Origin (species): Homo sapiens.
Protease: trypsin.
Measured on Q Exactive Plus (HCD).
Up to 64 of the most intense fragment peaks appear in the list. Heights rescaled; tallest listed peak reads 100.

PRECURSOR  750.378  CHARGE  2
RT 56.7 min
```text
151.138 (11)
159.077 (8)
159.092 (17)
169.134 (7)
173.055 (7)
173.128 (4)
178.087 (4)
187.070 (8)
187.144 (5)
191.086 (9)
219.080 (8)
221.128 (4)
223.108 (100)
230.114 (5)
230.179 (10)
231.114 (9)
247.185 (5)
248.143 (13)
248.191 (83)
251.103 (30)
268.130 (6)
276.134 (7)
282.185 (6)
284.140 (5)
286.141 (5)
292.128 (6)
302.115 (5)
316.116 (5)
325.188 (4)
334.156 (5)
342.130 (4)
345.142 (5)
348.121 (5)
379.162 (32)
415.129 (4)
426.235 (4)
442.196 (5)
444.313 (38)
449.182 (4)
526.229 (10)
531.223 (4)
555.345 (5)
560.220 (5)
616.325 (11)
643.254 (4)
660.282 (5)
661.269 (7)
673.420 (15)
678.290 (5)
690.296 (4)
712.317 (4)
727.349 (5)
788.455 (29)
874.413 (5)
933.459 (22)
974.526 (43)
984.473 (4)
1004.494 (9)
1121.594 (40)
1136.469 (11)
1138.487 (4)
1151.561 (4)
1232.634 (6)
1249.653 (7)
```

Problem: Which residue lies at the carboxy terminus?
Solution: Lysine, written K.

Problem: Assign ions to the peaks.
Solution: 151.138 y1 | 159.092 W immonium | 223.108 a2 | 230.114 int TQ | 230.179 y2-H2O | 248.191 y2 | 251.103 b2 | 276.134 int QF | 292.128 int YQ | 302.115 int WD | 325.188 int QPV | 334.156 int FW | 345.142 int DTQ | 379.162 b3 | 426.235 int TQPV | 442.196 int DTQP | 444.313 y4 | 449.182 int FWD | 526.229 b4 | 531.223 int WDTQ | 555.345 y5-NH3 | 616.325 y10-H2O 2+ | 673.420 y6 | 712.317 b5 | 974.526 y8 | 1121.594 y9 | 1136.469 b9-NH3 | 1232.634 y10-NH3 | 1249.653 y10

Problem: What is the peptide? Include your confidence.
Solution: SYQFWDTQPVPK[Label:2H(4)]
How sure: near certain, 99%